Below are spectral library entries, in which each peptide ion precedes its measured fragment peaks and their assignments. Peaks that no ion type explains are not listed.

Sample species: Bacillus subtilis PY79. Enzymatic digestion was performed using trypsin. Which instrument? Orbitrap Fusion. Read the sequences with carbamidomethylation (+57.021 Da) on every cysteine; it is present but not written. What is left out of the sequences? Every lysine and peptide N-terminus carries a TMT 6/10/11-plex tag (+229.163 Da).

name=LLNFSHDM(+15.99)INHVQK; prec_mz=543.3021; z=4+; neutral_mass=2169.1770
101.071/10 <imm Q>
110.072/98 <imm H>
120.081/52 <imm F>
230.171/99 <intact tag>
315.260/13 <a1>
343.256/25 <b1>
376.277/67 <y1>
456.340/29 <b2>
486.328/9 <y2-H2O>
487.310/33 <y2-NH3>
504.336/100 <y2>
570.384/75 <b3>
603.405/43 <y3>
689.457/18 <a4>
717.452/31 <b4>
740.465/27 <y4>
776.490/9 <a5>
786.475/15 <b5-H2O>
804.484/42 <b5>
854.509/10 <y5>
941.543/14 <b6>
1056.570/85 <b7>
1139.608/43 <b8-CH4SO>
1165.653/19 <y8-CH4SO>
1203.608/47 <b8>
1302.714/17 <y9-CH4SO>
1316.692/14 <b9>
1366.725/47 <y9>
1430.734/36 <b10>
How sure: near certain, 99%